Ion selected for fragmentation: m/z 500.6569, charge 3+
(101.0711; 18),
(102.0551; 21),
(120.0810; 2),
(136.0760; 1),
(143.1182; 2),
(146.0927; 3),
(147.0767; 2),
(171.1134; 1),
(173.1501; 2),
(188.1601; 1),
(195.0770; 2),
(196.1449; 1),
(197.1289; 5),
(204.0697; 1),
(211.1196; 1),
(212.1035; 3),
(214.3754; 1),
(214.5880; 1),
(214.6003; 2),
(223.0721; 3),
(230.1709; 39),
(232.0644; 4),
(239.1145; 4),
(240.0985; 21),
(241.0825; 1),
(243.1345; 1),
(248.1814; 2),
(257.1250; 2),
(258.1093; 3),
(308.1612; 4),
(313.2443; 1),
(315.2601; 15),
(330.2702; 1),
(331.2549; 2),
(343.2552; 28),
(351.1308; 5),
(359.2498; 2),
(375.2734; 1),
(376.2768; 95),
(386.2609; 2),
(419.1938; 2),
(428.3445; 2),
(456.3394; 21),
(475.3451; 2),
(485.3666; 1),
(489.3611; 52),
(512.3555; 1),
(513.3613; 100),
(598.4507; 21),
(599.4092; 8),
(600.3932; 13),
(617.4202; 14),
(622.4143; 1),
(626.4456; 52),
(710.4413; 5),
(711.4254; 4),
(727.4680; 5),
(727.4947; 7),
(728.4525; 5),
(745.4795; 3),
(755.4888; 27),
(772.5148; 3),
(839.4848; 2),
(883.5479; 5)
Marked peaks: 513.3613 [b3], 376.2768 [y1], 489.3611 [y2], 626.4456 [b4], 230.1709 [tag ion], 343.2552 [b1], 755.4888 [b5], 102.0551 [immonium E], 598.4507 [a4], 240.0985 [internal EQ-H2O], 456.3394 [b2], 101.0711 [immonium Q], 315.2601 [a1], 617.4202 [y3], 600.3932 [y3-NH3], 599.4092 [y3-H2O], 727.4947 [a5], 883.5479 [b6], 728.4525 [y4-NH3], 727.4680 [y4-H2O], 258.1093 [internal EQ], 745.4795 [y4], 257.1250 [internal QQ], 359.2498 [y1-NH3], 428.3445 [a2], 143.1182 [internal LG-CO], 243.1345 [internal LE], 485.3666 [a3], 171.1134 [internal LG]
Potential peptides: {"[TMT6plex]-ILGLEQQLK[TMT6plex]": 0.99}
Mods: a TMT 6/10/11-plex tag on the N-terminus and a TMT 6/10/11-plex tag on K9; Chemical formula: C63[13C]8H124N14[15N]2O18; Theoretical neutral mass: 1498.9489 Da; Intensity explained: 88%; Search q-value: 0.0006; Protein: Cingulin (CGN, Q9P2M7); Residues: 739-747; Organism: Homo sapiens

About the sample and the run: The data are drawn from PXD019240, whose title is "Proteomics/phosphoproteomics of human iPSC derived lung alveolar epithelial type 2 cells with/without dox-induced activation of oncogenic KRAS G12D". The specimen is from Homo sapiens. Conditions of this sample: strain: iPSC line with NKX2-1 GFP and SFTPC tdTomato reporters; material: iPSC-derived alveolar epithelial type 2 cells; genotype: doxycycline-inducible KRAS G12D in AAVS1; extract: whole proteome; tmt mix: doxycycline vs vehicle. Proteins were proteolysed with trypsin. Measured on Q Exactive HF-X. Where isotope peaks gave a fragment's charge, it was converted to its singly charged m/z.